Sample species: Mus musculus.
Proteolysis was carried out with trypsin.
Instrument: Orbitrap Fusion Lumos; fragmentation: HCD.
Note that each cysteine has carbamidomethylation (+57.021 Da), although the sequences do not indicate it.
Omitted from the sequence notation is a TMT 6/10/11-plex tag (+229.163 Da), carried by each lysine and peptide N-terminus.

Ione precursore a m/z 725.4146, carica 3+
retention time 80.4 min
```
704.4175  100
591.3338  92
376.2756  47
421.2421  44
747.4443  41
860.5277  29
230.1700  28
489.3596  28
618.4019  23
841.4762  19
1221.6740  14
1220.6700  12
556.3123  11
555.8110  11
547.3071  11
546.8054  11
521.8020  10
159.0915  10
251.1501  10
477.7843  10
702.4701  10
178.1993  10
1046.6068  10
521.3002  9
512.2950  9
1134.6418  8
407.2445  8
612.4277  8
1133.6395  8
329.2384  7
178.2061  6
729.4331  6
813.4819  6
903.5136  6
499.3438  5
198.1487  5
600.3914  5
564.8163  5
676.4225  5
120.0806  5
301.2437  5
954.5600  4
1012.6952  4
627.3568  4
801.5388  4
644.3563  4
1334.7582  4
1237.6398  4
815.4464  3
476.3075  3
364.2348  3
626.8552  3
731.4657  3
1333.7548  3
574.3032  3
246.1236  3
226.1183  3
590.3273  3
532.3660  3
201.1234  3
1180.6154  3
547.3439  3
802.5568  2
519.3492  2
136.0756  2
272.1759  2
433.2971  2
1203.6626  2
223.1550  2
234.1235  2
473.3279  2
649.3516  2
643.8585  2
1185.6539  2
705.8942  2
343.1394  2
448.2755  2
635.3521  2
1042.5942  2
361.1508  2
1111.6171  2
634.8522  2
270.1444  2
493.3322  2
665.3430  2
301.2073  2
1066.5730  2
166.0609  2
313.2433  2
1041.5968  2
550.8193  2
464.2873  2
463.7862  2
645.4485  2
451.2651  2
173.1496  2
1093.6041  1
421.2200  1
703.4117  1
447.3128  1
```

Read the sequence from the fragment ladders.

Converting the precursor at m/z 725.4146 (3+) to neutral mass gives 2173.222 Da.

We read the y series from the C-terminus, starting from water plus a proton (19.018):
y1 376.2756: +357.2578 = K(+229.16)
y2 489.3596: +113.0840 = L/I
y3 618.4019: +129.0423 = E
y4 747.4443: +129.0424 = E
y5 860.5277: +113.0834 = L/I
y6 1046.6068: +186.0791 = W
y7 1133.6395: +87.0327 = S
y8 1220.6700: +87.0305 = S
y9 1333.7548: +113.0848 = L/I
From: last y ion; to: whole peptide (MH+); difference: 840.47 = an open gap

b-ion series, N-terminus onward, starting at 1.007 (a proton):
b1 329.2384: +328.2311 = V with the terminal +229.16
b2 476.3075: +147.0691 = F
b3 591.3338: +115.0263 = D
b4 704.4175: +113.0837 = L/I
b5 841.4762: +137.0587 = H
b6 954.5600: +113.0838 = L/I
b7 1041.5968: +87.0368 = S

The peptide VFDLHLSSWLEELK is the match, with a theoretical mass of 2173.219 Da. The mass differences alone cannot distinguish L from I.

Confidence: confident
Peaks accounted for: 120.08 imm(F), 159.09 imm(W), 201.12 internal LS, 223.16 internal LH-CO, 230.17 intact tag, 251.15 internal LH, 301.24 a_1, 329.24 b_1, 343.14 internal SSW-H2O, 361.15 internal SSW, 364.23 internal LHL, 376.28 y_1, 421.24 b_5++, 451.27 internal LHLS, 476.31 b_2, 477.78 b_6++, 489.36 y_2, 512.30 b_7-H2O++, 521.30 b_7++, 521.80 b_7++ M+1, 555.81 b_8-H2O++, 556.31 b_8-H2O++ M+1, 564.82 b_8++, 591.33 b_3, 600.39 y_3-H2O, 618.40 y_3, 676.42 a_4, 704.42 b_4, 729.43 y_4-H2O, 747.44 y_4, 813.48 a_5, 841.48 b_5, 860.53 y_5, 954.56 b_6, 1041.60 b_7, 1042.59 b_7 M+1, 1046.61 y_6, 1133.64 y_7, 1134.64 y_7 M+1, 1220.67 y_8, 1221.67 y_8 M+1, 1333.75 y_9, 1334.76 y_9 M+1